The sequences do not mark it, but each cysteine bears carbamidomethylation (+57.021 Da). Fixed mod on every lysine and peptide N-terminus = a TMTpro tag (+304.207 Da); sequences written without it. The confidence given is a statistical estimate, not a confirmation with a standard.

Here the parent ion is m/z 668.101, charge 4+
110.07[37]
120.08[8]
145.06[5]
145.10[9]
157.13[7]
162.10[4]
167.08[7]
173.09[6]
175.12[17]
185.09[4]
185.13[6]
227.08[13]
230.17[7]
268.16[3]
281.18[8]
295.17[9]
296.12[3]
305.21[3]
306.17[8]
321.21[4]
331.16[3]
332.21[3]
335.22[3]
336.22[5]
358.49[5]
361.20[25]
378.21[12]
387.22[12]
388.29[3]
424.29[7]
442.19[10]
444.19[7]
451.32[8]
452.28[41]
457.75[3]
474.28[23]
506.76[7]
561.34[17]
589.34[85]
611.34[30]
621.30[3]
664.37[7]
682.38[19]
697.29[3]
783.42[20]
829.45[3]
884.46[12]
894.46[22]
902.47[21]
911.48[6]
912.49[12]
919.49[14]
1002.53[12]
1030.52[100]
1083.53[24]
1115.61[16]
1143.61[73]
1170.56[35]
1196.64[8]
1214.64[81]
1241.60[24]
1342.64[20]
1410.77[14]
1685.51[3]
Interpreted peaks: y1 +R = 175.12, y2 +W = 361.20, y3 +I = 474.28, y4 +H = 611.34, y4++ = 306.17, y5 +A = 682.38, y6 +T = 783.42, y7 +Q = 911.48, y9 +GD = 1083.53, y10 +S = 1170.56, y11 +A = 1241.60, y11++ = 621.30, y12 +T = 1342.64, y16++ = 884.46, b1 +F = 452.28, b2 +H = 589.34, b2++ = 295.17, b4++ +PS = 387.22, b5 +E = 902.47, b6 +Q = 1030.52, b7 +L = 1143.61, b8 +A = 1214.64, b9++ +L = 664.37, y7-NH3 = 894.46, b4-H2O++ = 378.21, b6-H2O++ = 506.76, b8-H2O = 1196.64, b10-H2O = 1410.77, a1 = 424.29, a2 = 561.34, a6 = 1002.53, a7 = 1115.61, SG internal = 145.06, TA-CO internal = 145.10, LA-CO internal = 157.13, PS-H2O internal = 167.08, TA internal = 173.09, PS internal = 185.09, LA internal = 185.13, PSEQ internal = 442.19, imm(H) = 110.07, imm(F) = 120.08, cleaved tag = 305.21
Best match: FHPSEQLALTASGDQTAHIWR - confident
Theoretical neutral mass: 2668.3682 Da; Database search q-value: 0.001; Taxon: Rattus norvegicus; Neutral mass: 2668.375 Da; Order not shown by the fragments: P3-S4, G13-D14

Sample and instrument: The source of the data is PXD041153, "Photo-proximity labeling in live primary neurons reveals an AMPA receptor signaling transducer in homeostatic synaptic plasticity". Species sampled: Rattus norvegicus. Antibody-directed photo-proximity biotinylation in live neurons, streptavidin enrichment, digestion, TMT labelling and fractionation; nanoLC C18 120 min gradient on Orbitrap Exploris 480 with FAIMS (-50/-57/-64 V), positive DDA, HCD. The digestion used trypsin. Acquisition instrument: Orbitrap Exploris 480. Note that fragments of known charge are reported as if singly charged.